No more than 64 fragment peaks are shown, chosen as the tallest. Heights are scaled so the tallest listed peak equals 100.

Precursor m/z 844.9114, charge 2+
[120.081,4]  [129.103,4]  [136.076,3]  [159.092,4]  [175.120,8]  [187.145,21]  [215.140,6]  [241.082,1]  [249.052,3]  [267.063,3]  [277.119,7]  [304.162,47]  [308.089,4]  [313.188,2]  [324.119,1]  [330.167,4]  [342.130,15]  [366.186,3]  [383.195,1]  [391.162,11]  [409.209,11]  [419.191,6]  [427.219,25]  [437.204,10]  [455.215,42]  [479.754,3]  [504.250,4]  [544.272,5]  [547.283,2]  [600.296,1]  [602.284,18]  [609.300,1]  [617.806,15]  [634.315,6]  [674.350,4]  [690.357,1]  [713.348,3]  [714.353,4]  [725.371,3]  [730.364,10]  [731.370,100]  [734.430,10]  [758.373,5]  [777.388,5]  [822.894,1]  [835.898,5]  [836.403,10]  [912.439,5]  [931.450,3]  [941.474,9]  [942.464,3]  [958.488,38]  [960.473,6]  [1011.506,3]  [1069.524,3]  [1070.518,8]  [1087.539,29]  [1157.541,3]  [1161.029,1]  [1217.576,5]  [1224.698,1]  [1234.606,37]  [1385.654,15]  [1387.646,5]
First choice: [Gln->pyro-Glu]-QETIFENLPSKDER
Confidence: 0.99
Theoretical neutral mass: 1687.8053 Da
Error: +1.7 ppm
Intensity explained: 82%
Neutral mass: 1687.808 Da
Marked peaks:
[120.081,4](imm(F))  [129.103,4](unassigned)  [136.076,3](unassigned)  [159.092,4](unassigned)  [175.120,8](y1)  [187.145,21](internal TI-CO)  [215.140,6](internal TI)  [241.082,1](b2)  [249.052,3](unassigned)  [267.063,3](unassigned)  [277.119,7](internal FE)  [304.162,47](y2)  [308.089,4](unassigned)  [313.188,2](internal PSK)  [324.119,1](b3-H2O)  [330.167,4](unassigned)  [342.130,15](b3)  [366.186,3](unassigned)  [383.195,1](unassigned)  [391.162,11](internal FEN)  [409.209,11](unassigned)  [419.191,6](y3)  [427.219,25](a4)  [437.204,10](b4-H2O)  [455.215,42](b4)  [479.754,3](y8++)  [504.250,4](internal IFEN)  [544.272,5](y9++)  [547.283,2](y4)  [600.296,1](unassigned)  [602.284,18](b5)  [609.300,1](y10-NH3++)  [617.806,15](y10++)  [634.315,6](y5)  [674.350,4](y11++)  [690.357,1](unassigned)  [713.348,3](unassigned)  [714.353,4](unassigned)  [725.371,3](unassigned)  [730.364,10](unassigned)  [731.370,100](y6)  [734.430,10](unassigned)  [758.373,5](unassigned)  [777.388,5](unassigned)  [822.894,1](unassigned)  [835.898,5](precursor-H2O++)  [836.403,10](precursor-NH3++)  [912.439,5](unassigned)  [931.450,3](unassigned)  [941.474,9](y8-NH3)  [942.464,3](unassigned)  [958.488,38](y8)  [960.473,6](unassigned)  [1011.506,3](unassigned)  [1069.524,3](y9-H2O)  [1070.518,8](y9-NH3)  [1087.539,29](y9)  [1157.541,3](unassigned)  [1161.029,1](unassigned)  [1217.576,5](y10-NH3)  [1224.698,1](unassigned)  [1234.606,37](y10)  [1385.654,15](b12)  [1387.646,5](unassigned)

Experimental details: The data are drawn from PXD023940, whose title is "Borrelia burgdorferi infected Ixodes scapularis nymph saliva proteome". Recorded for this sample: organism: Ixodes scapularis; material: saliva. Digested with trypsin. Note that the instrument was Q Exactive.